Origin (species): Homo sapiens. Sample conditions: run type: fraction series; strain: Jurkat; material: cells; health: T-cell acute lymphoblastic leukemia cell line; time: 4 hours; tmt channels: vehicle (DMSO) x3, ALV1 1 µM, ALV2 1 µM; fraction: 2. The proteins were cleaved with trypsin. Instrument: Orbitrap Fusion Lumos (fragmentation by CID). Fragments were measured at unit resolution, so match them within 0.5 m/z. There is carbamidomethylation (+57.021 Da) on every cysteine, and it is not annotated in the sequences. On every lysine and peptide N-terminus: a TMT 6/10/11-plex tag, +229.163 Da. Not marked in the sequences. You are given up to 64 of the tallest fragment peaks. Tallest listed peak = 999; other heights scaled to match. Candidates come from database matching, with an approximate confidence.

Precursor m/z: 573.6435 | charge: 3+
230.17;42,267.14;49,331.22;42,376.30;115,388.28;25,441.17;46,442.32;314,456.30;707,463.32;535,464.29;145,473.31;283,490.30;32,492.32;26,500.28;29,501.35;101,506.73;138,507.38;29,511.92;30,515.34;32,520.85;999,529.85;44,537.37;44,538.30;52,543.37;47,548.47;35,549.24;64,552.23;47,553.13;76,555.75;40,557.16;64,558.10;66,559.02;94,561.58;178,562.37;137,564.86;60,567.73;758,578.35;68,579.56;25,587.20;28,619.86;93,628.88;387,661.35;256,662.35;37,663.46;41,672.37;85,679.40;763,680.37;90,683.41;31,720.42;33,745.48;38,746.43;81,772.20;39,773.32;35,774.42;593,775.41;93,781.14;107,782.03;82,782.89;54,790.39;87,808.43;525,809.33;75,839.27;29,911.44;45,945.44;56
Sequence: TGICIHETDSK (0.99)
Modifications: only the fixed ones
Chemical formula: C67[13C]8H125N17[15N]2O24S
Monoisotopic mass: 1717.9075 Da
Error: +0.7 ppm
Intensity explained: 74%
Backbone bonds with an ion: 10 of 10
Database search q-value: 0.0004
Taxon: Homo sapiens
Peak annotations: b1 = 331.22; y1 = 376.30; b2 = 388.28; b6^2+ = 456.30; y2 = 463.32; y2 isotope = 464.29; a3 or y6^2+ = 473.31; b3 = 501.35; b7^2+ = 520.85; y7^2+ = 529.85; parent-H2O^3+ = 567.73; y3 = 578.35; b9-H2O^2+ = 619.86; b9^2+ = 628.88; b4 = 661.35; b10^2+ = 672.37; y4 = 679.40; y4 isotope = 680.37; b5 = 774.42; b5 isotope = 775.41; y5-H2O = 790.39; y5 = 808.43; y5 isotope = 809.33; b6 = 911.44; y6 = 945.44